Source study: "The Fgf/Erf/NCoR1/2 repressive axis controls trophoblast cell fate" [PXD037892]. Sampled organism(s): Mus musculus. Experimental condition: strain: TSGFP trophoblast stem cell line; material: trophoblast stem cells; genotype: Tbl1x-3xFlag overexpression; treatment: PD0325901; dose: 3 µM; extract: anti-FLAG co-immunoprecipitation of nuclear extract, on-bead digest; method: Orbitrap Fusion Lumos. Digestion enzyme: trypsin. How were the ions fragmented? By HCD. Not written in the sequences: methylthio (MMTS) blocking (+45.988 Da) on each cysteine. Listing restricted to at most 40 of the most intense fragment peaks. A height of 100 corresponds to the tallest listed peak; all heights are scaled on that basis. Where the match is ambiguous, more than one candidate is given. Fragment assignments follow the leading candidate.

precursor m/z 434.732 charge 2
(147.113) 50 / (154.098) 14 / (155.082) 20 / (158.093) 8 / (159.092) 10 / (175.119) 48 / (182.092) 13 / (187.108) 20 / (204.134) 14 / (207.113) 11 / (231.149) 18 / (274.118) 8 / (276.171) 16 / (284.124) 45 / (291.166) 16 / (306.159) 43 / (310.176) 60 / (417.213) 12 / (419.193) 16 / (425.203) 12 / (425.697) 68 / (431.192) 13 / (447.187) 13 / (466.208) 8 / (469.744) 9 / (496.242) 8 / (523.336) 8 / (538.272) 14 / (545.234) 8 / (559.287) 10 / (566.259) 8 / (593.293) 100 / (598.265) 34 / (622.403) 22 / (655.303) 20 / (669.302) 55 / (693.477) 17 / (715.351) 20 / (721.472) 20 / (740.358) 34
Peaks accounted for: 147.113 is y(1)+; 310.176 is y(2)+; 425.203 is y(3)+; 496.242 is y(4)+; 593.293 is y(5)+; 740.358 is y(6)+; 276.171 is b(2)+; 559.287 is b(5)+; 284.124 is int(PAD); 431.192 is int(FPAD); 447.187 is int(PADY)
Leading candidate: KFPADYK
P(correct): 0.99
Formula: C42H61N9O11; Theoretical neutral mass: 867.4491 Da; Matched intensity: 38%; Bond coverage: 6 of 6; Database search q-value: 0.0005